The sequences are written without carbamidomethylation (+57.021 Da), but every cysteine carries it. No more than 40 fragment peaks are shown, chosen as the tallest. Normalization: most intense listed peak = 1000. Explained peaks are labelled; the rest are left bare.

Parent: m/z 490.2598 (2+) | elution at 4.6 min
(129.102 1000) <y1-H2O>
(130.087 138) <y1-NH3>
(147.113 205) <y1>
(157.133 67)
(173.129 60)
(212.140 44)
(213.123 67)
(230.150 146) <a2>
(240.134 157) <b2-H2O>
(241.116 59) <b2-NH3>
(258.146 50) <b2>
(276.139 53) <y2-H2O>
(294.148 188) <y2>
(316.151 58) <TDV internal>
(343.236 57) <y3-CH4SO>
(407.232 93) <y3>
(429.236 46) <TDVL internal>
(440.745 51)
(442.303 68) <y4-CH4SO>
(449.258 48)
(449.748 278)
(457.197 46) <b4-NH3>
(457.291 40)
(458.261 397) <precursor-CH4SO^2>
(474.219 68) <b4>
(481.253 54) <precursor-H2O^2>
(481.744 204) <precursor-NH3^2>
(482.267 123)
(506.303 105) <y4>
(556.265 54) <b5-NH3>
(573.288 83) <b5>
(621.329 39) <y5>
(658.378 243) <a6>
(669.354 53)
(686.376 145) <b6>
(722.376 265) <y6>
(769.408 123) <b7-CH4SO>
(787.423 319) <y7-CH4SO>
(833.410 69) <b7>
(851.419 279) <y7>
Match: KETDVLM(+15.99)K (99%)
Modified residues: oxidation on M7 | Elemental formula: C41H74N10O15S | Calculated mass: 978.5056 Da | Intensity explained: 85% | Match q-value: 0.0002 | Precursor neutral mass: 978.505 Da

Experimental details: The protease here was trypsin. The technique used to fragment the peptides was HCD.